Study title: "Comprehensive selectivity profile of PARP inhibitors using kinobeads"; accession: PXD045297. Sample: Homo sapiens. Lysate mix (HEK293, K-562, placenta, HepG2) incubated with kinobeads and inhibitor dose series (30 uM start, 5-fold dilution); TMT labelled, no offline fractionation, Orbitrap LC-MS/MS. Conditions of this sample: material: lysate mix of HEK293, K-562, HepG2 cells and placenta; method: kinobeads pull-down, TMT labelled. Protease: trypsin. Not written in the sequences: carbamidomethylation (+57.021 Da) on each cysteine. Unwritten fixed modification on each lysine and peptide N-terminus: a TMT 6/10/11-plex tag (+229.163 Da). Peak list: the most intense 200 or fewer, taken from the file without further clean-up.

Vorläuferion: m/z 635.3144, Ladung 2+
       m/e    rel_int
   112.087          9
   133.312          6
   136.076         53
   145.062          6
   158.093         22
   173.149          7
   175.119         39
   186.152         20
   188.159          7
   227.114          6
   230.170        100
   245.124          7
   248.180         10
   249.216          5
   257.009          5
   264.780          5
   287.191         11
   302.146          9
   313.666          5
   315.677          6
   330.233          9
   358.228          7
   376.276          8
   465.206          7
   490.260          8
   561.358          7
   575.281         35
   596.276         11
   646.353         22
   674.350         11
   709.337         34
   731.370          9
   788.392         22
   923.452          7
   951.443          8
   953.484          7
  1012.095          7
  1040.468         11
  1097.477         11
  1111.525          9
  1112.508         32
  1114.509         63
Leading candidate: GACGVGGYGSR
Estimated probability: 99%
Alternative assignments: none in contention
Monoisotopic mass: 1268.6135 Da
Mass error: +0.6 ppm
Matched intensity: 57%
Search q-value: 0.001
Protein: Keratin, type II cytoskeletal 5 (KRT5, P13647)
Organism: Homo sapiens
Specificity: one end was not made by the enzyme
Labelled peaks: y(1) (175.119); y(6) (596.276); b(1) (287.191); b(2) (358.228); b(4) (575.281); b(5) (674.350); b(6) (731.370); b(7) (788.392); y(1)-NH3 (158.093); y(2)-NH3 (245.124); y(3)-NH3 (302.146); y(4)-NH3 (465.206); a(2) (330.233); a(3) (490.260); a(5) (646.353); Imm-R-NH3 (112.087); Imm-Y (136.076); intact tag (230.170)